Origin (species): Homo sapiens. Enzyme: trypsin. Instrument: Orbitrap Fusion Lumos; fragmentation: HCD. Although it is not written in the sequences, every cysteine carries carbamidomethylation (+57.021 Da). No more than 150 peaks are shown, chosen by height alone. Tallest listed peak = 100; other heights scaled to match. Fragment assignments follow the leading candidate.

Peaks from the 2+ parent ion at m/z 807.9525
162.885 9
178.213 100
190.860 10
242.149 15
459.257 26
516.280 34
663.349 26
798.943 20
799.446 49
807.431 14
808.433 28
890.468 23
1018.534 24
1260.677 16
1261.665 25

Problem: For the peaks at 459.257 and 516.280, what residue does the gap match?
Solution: Observed difference: 57.023. Matching residue: glycine (G). Residue mass: 57.021.

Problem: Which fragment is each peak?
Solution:
- y(4)+, 459.257
- y(5)+ +G, 516.280
- y(6)+ +F, 663.349
- y(8)+ +NI, 890.468
- y(9)+ +Q, 1018.534
- y(10)+ +K[+114.0429], 1260.677
- b(2)+ +QL, 242.149
- precursor-H2O++, 798.943
- precursor-NH3++, 799.446

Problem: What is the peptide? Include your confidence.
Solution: QLIK[+114.0429]QNIFGPSQK
Probability correct: 0.99

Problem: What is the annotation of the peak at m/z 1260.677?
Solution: You are looking at y(10)+ at m/z 1260.677, which corresponds to the last 10 residues (KQNIFGPSQK), charge 1+.

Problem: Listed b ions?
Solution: b2.

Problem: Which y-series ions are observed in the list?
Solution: y4, y5, y6, y8, y9 and y10.

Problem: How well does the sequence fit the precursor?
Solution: Computed m/z 807.9517, giving +0.9 ppm error.